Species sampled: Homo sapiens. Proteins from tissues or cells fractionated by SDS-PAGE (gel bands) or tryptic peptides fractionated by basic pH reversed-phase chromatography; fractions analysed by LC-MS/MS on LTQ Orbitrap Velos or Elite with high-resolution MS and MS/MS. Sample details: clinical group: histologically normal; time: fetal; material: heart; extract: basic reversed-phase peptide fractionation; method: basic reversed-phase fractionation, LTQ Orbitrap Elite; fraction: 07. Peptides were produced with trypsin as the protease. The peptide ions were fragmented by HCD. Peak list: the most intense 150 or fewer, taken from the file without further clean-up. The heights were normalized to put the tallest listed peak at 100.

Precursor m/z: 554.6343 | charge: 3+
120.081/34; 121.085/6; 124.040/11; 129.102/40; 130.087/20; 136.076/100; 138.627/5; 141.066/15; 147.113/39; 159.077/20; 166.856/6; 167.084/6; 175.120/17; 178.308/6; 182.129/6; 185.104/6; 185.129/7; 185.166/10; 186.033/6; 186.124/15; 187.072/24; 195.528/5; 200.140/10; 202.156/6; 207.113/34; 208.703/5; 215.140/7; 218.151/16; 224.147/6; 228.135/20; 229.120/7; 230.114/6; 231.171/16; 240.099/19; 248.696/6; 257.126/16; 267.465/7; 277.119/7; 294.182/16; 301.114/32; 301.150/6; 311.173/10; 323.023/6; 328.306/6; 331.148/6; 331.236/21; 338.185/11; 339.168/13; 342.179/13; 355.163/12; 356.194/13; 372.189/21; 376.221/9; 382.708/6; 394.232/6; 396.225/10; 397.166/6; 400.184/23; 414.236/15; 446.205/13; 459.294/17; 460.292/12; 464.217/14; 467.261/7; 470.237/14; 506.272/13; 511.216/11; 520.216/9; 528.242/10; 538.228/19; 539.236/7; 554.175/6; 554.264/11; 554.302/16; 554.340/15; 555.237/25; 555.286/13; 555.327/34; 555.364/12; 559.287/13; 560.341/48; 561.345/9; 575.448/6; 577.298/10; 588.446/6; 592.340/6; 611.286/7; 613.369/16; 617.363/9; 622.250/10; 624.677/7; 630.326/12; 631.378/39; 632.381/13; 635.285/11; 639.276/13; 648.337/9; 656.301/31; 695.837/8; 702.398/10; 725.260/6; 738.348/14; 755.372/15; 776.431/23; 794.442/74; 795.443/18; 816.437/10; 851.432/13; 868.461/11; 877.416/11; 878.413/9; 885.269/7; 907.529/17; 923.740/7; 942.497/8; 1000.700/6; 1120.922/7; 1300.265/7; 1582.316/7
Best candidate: GQ[Deamidated]NVQQVIYATGALAK
Chance of being right: 95%
Alternative assignments: none close
Mods: deamidation on Q2
Elemental formula: C73H120N20O24
Mass error: +1.6 ppm
Explained intensity: 51%
Cleavages seen: 13 of 15
Source protein: Myosin-7 (MYH7, P12883)
Position in protein: 414-429
Taxon: Homo sapiens
Stretches of unproven order: G1-Q2, G12-A13
Peak annotations: y1-H2O 129.102; y1-NH3 130.087; imm(Y) 136.076; y1 147.113; a2 159.077; int AL 185.129; b2 187.072; y2-H2O 200.140; y2 218.151; int VQ 228.135; int ATG 230.114; int QQ 257.126; b3 301.114; int ATGA 301.150; y3 331.236; int NVQ 342.179; int VQQ 356.194; a4 372.189; int VIY 376.221; b4 400.184; y5 459.294; int NVQQ 470.237; b5-NH3 511.216; b5 528.242; y6 560.341; y6 isotope 561.345; y7-H2O 613.369; y7 631.378; y7 isotope 632.381; b6-NH3 639.276; b6 656.301; b7-NH3 738.348; b7 755.372; y8-H2O 776.431; y8 794.442; y8 isotope 795.443; b8-NH3 851.432; b8 868.461; y9 907.529